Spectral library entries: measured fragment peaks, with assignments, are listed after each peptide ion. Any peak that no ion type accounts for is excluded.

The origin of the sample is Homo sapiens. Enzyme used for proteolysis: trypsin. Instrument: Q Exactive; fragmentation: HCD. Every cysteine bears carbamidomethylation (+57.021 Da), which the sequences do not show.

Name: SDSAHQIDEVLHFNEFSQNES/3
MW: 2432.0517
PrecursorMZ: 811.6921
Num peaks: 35
101.071 20 Imm-Q
102.056 35 Imm-E
106.050 13 y1
110.072 62 Imm-H
120.081 56 Imm-F
203.066 9 b2
216.098 32 int SQ
217.082 36 y2-H2O
226.083 35 int NE-H2O
243.110 11 int QN
244.093 47 int NE
331.125 11 y3-H2O
349.136 9 y3
391.161 13 int FNE
459.186 10 y4-H2O
470.201 17 a5
498.194 27 b5
626.253 29 b6
666.813 33 b12++
739.338 25 b7
740.344 26 b13++
797.369 43 b14++
854.361 19 b8
861.891 100 b15++
926.412 9 b16-H2O++
935.424 51 b16++
969.940 35 b17-H2O++
978.935 18 b17++
983.406 21 b9
1033.963 13 b18-H2O++
1042.972 18 b18++
1082.476 40 b10
1099.991 11 b19++
1195.560 48 b11
1332.622 17 b12
Estimated probability: 0.99

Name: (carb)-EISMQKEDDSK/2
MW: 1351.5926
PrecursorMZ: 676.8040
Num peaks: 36
101.071 18 Imm-Q
102.056 22 Imm-E
104.053 10 Imm-M
129.102 40 y1-H2O
130.086 15 y1-NH3
145.061 21 a1
147.113 26 y1
173.056 100 b1
191.085 6 int SM-CO
216.134 13 y2-H2O
219.081 9 int SM
234.145 77 y2
286.140 34 b2
347.138 10 int SMQ
349.172 14 y3
355.161 36 b3-H2O
373.171 14 b3
464.199 16 y4
488.201 8 int KEDD
525.234 7 y9-H2O++
534.238 19 y9++
575.229 8 y5-H2O
590.779 33 y10++
593.243 21 y5
668.291 11 p-NH3++
721.337 21 y6
831.388 8 y7-H2O
832.372 22 y7-NH3
849.395 18 y7
980.434 29 y8
1004.437 8 b8
1049.455 11 y9-H2O
1067.468 72 y9
1102.437 8 b9-NH3
1119.462 9 b9
1180.545 10 y10
Estimated probability: 0.90

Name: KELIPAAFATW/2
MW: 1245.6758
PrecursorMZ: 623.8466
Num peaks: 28
102.056 20 Imm-E
120.081 100 Imm-F
159.092 25 Imm-W
169.097 11 int PA
173.093 8 int AT
205.098 78 y1
219.113 7 int AF
240.135 35 b2-H2O
241.118 6 b2-NH3
243.134 8 int EL
258.145 22 b2
288.135 8 y2-H2O
306.145 53 y2
353.219 11 b3-H2O
359.171 12 y3-H2O
371.229 13 b3
387.204 21 int PAAF
456.320 15 a4
458.242 23 int PAAFA
466.302 9 b4-H2O
484.315 29 b4
506.241 7 y4-H2O
559.290 12 int PAAFAT
723.442 43 b7
745.368 18 y7-H2O
870.513 27 b8
941.547 16 b9
1042.598 8 b10
Estimated probability: 0.99